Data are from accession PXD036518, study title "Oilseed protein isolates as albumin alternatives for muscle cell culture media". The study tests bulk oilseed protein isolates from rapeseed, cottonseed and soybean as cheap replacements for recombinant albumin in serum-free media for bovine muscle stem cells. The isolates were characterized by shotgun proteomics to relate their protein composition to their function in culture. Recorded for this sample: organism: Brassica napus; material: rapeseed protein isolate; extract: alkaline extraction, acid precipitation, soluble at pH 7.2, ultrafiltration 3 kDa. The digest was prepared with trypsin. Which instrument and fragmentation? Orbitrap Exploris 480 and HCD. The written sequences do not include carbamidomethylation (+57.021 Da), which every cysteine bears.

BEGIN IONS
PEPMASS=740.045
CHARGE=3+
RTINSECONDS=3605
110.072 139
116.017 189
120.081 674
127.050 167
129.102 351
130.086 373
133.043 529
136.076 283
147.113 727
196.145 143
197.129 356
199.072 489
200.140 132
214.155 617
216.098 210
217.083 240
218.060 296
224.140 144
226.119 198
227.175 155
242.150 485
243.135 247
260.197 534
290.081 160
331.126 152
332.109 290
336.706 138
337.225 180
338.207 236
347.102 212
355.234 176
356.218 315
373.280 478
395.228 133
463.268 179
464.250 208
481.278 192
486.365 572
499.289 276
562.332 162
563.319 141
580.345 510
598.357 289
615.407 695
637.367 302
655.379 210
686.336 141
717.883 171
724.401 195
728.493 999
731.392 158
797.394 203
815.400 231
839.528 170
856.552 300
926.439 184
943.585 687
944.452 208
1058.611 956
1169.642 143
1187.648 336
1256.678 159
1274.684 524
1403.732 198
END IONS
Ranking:
- QILGSVGCESEDSQIELLLK: 0.99
PTMs: only the fixed ones; Calculated monoisotopic mass: 2217.1199 Da; Matched intensity: 80%; Stretches of unproven order: Q1-I2, G4-S5
Annotated peaks:
m/z 129.10: y1-H2O
m/z 130.09: y1-NH3
m/z 133.04: C(cam) immonium
m/z 147.11: y1
m/z 199.07: int(ES-H2O)
m/z 214.16: a2
m/z 216.10: int(SQ)
m/z 217.08: int(ES)
m/z 218.06: int(GC)
m/z 224.14: b2-H2O
m/z 227.18: int(IL)
m/z 242.15: b2
m/z 243.14: int(IE)
m/z 260.20: y2
m/z 290.08: int(CE)
m/z 331.13: int(DSQ)
m/z 332.11: int(SED)
m/z 337.23: b3-H2O
m/z 338.21: b3-NH3
m/z 347.10: int(GCE)
m/z 355.23: b3
m/z 356.22: int(IEL)
m/z 373.28: y3
m/z 395.23: b4-NH3
m/z 481.28: b5-H2O
m/z 486.37: y4
m/z 499.29: b5
m/z 580.35: b6-H2O
m/z 598.36: b6
m/z 615.41: y5
m/z 637.37: b7-H2O
m/z 655.38: b7
m/z 728.49: y6
m/z 797.39: b8-H2O
m/z 839.53: y7-NH3
m/z 856.55: y7
m/z 926.44: b9-H2O
m/z 943.59: y8
m/z 944.45: b9
m/z 1058.61: y9
m/z 1169.64: y10-H2O
m/z 1187.65: y10
m/z 1256.68: y11-H2O
m/z 1274.68: y11
m/z 1403.73: y12